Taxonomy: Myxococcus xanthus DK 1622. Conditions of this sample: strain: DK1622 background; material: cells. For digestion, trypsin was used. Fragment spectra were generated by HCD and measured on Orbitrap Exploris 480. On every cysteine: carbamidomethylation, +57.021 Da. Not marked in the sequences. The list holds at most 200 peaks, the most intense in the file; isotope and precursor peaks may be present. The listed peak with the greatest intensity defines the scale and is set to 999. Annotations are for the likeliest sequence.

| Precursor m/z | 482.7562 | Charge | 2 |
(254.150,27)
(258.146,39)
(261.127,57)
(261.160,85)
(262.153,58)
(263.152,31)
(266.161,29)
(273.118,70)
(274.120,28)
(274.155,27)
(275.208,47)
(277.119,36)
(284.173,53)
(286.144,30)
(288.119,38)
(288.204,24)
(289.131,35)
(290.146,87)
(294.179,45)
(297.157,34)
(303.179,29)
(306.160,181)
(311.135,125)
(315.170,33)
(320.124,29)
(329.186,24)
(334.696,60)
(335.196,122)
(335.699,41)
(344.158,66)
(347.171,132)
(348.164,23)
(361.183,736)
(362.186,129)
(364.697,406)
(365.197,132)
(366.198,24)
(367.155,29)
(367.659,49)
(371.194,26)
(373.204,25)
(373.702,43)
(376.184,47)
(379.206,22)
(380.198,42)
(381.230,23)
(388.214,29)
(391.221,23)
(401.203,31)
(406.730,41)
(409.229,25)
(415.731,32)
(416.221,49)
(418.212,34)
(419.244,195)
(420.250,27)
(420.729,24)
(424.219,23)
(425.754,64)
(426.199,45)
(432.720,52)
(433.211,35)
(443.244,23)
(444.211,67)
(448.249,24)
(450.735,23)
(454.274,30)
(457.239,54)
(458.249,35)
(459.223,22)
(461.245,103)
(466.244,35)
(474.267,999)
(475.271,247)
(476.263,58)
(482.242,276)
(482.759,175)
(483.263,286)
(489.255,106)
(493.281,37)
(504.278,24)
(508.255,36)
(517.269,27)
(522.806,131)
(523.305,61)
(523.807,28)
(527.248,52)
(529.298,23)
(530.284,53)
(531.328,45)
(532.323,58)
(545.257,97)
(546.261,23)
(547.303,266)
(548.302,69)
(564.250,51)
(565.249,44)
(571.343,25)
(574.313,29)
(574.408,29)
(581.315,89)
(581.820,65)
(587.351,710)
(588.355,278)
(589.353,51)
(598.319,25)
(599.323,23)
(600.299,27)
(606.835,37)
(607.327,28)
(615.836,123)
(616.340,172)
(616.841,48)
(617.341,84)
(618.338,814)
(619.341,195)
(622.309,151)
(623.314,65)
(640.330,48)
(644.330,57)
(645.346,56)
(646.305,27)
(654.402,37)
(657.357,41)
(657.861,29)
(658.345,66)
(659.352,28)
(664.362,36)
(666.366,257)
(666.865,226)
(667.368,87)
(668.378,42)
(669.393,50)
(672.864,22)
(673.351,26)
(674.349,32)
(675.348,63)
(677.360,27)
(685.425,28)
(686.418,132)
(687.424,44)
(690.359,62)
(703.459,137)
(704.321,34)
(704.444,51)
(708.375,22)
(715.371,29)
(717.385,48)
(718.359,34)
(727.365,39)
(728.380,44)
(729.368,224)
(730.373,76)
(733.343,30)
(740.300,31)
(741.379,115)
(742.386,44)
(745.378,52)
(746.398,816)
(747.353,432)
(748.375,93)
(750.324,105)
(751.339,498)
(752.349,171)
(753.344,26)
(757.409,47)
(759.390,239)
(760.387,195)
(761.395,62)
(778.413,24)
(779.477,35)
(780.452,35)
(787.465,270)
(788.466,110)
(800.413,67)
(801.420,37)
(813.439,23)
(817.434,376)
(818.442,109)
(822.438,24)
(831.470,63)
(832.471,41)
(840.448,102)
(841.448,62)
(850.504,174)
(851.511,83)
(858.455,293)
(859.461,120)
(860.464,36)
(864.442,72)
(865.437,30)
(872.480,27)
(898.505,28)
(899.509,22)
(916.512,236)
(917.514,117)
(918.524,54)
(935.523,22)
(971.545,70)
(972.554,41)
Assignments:
| m/z | ion |
|---|---|
| 306.160 | y2 +MR |
| 419.244 | y3 +L |
| 547.303 | y4 +Q |
| 274.155 | y4^2+ |
| 618.338 | y5 +A |
| 746.398 | y6 +Q |
| 373.702 | y6^2+ |
| 817.434 | y7 +A |
| 347.171 | b3 +FAQ |
| 418.212 | b4 +A |
| 289.131 | y2-NH3 |
| 729.368 | y6-NH3 |
| 800.413 | y7-NH3 |
| 482.759 | precursor^2+ |
| 420.250 | y3 iso1 |
| 548.302 | y4 iso1 |
| 619.341 | y5 iso1 |
| 730.373 | y6-NH3 iso1 |
| 801.420 | y7-NH3 iso1 |
| 818.442 | y7 iso1 |
Candidates:
  FAQAQLMR (very high)
Modified residues: none
Precursor mass error: +1.9 ppm
Matched intensity: 21%
Cleavages seen: 6 of 7
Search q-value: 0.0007
Protein's organism: Myxococcus xanthus